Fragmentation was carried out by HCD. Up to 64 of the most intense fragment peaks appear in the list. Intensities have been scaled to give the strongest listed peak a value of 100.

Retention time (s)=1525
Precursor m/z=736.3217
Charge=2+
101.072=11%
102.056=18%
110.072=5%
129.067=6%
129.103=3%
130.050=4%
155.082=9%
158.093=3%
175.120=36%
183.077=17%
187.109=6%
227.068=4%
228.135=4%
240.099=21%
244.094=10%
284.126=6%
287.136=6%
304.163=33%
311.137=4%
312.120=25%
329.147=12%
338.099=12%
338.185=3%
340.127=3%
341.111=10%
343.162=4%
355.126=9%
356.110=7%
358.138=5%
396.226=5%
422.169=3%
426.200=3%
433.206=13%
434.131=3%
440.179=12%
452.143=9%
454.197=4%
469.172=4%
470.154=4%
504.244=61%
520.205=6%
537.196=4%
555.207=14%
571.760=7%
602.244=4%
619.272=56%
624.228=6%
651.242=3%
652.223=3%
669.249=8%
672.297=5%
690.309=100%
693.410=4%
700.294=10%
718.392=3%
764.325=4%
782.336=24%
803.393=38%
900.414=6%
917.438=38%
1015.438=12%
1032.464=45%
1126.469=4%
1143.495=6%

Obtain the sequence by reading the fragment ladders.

The precursor at m/z 736.3217, charge 2+, has a neutral mass of 1470.629 Da.

y series, reading in from the C-terminus, initial value water plus a proton (19.018):
y1 175.120: +156.102 = R
y2 304.163: +129.043 = E
y3 433.206: +129.043 = E
y4 504.244: +71.038 = A
y5 619.272: +115.028 = D
y6 690.309: +71.037 = A
y7 803.393: +113.084 = L/I
y8 917.438: +114.045 = N
y9 1032.464: +115.026 = D
MH+ exceeds the last y ion by 439.17, corresponding to a gap, not read here

From the N-terminus, the b series, with one proton (1.007) as its origin:
b? 183.077: +182.070 = a gap, not read here
b? 312.120: +129.043 = E
b? 440.179: +128.059 = Q
b? 555.207: +115.028 = D
b? 669.249: +114.042 = N
b? 782.336: +113.087 = L/I

Partial sequence: [gap 182.070]EQDNLADAEER. L is written for L/I.

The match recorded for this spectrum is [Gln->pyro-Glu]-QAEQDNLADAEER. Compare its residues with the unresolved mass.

[Gln->pyro-Glu]-QA accounts for the 182.070 gap (calc. 182.069).
Its calculated mass is 1470.622 Da, and the precursor gives 1470.629.

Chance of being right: 99%
Marked peaks: immonium Q at 101.07, immonium E at 102.06, a2 at 155.08, y1-NH3 at 158.09, y1 at 175.12, b2 at 183.08, int(NL) at 228.14, int(QD) at 244.09, a3 at 284.13, y2-NH3 at 287.14, y2 at 304.16, int(AEQ-H2O) at 311.14, b3 at 312.12, int(AEQ) at 329.15, int(DNL) at 343.16, int(QDN) at 358.14, b4-H2O at 422.17, y3 at 433.21, b4 at 440.18, y4 at 504.24, b5-H2O at 537.20, b5 at 555.21, y10-H2O 2+ at 571.76, y5-NH3 at 602.24, y5 at 619.27, b6-H2O at 651.24, b6-NH3 at 652.22, b6 at 669.25, y6-H2O at 672.30, y6 at 690.31, b7-H2O at 764.33, b7 at 782.34, y7 at 803.39, y8-NH3 at 900.41, y8 at 917.44, y9-NH3 at 1015.44, y9 at 1032.46, y10-NH3 at 1143.50